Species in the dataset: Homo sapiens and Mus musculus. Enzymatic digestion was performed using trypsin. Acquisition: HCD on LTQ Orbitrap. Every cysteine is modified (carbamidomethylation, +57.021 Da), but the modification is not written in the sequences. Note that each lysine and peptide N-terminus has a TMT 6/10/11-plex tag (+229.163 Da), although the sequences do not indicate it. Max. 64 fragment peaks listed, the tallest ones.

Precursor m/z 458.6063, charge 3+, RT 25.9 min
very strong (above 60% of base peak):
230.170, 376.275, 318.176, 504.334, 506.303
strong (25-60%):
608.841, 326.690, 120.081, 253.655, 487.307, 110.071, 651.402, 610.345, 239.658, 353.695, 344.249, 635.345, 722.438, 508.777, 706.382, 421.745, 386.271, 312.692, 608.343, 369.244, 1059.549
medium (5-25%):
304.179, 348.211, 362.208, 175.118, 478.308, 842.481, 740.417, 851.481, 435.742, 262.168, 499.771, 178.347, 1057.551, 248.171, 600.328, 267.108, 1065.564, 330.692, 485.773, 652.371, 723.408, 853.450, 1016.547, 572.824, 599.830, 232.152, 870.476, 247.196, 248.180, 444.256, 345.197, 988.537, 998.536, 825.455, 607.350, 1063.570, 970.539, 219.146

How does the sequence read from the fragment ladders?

Converting the precursor at m/z 458.6063 (3+) to neutral mass gives 1372.797 Da.

y ions in order from the C-terminus, measured from water plus a proton (19.018):
y1 376.275: +357.257 = K(+229.16)
y2 504.334: +128.059 = Q
y3 651.402: +147.068 = F
y4 722.438: +71.036 = A
y5 851.481: +129.043 = E
y6 988.537: +137.056 = H
The last y ion falls 385.27 short of MH+, which corresponds to R with the terminal +229.16

Starting from a proton (1.007), the b series reads from the N-terminus:
b1 386.271: +385.264 = R with the terminal +229.16
b3 652.371: +266.100 = a mass that would fit E + H
b4 723.408: +71.037 = A
b5 870.476: +147.068 = F
b6 998.536: +128.060 = Q
From the last b ion to the whole peptide (MH+, less water): 357.26 = K(+229.16)

matched_peptide = RHEAFQK; calculated_mass = 1372.798 Da.

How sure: very high, 99%
Fragment annotation:
  230.170 intact tag
  376.275 y1
  318.176 b3-NH3++
  504.334 y2
  506.303 b2-NH3
  326.690 b3++
  120.081 Imm-F
  253.655 b2-NH3++
  487.307 y2-NH3
  110.071 Imm-H
  651.402 y3
  353.695 b4-NH3++
  635.345 b3-NH3
  722.438 y4
  706.382 b4-NH3
  386.271 b1
  362.208 b4++
  842.481 a5
  851.481 y5
  435.742 b5++
  262.168 b2++
  499.771 b6++
  267.108 internal HE
  485.773 y6-H2O++
  652.371 b3
  723.408 b4
  853.450 b5-NH3
  870.476 b5
  988.537 y6
  998.536 b6
  970.539 a6